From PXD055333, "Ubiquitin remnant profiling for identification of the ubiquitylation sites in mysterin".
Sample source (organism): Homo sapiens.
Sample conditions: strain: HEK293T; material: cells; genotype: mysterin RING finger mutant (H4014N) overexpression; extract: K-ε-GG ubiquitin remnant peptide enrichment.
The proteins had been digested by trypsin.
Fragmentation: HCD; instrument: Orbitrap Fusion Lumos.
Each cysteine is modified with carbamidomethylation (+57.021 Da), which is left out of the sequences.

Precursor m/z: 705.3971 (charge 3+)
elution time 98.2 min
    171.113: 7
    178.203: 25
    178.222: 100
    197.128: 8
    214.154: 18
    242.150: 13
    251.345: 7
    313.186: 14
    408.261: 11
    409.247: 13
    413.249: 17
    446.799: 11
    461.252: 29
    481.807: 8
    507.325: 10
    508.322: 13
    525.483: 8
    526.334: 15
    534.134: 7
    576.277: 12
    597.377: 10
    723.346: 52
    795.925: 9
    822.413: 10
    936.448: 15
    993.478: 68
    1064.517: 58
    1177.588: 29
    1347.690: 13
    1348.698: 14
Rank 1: QLALVK[+114.0429]GLLAGNVFDWGAK
Reliability: secure, 99%
Explained intensity: 67%
Backbone bonds with an ion: 11 of 18
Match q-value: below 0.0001
Protein: 4'-phosphopantetheine phosphatase (PANK4, Q9NVE7)
Organism: Homo sapiens
Neutral mass: 2113.169 Da
Ions assigned: 461.252 is y4 | 576.277 is y5 | 723.346 is y6 | 822.413 is y7 | 936.448 is y8 | 993.478 is y9 | 1064.517 is y10 | 1177.588 is y11 | 1347.690 is y13 | 242.150 is b2 | 313.186 is b3 | 408.261 is b4-H2O | 409.247 is b4-NH3 | 507.325 is b5-H2O | 214.154 is a2 | 171.113 is internal-GL | 413.249 is internal-K[+114.0429]GL | 526.334 is internal-ALVK[+114.0429] | 1348.698 is y13 iso1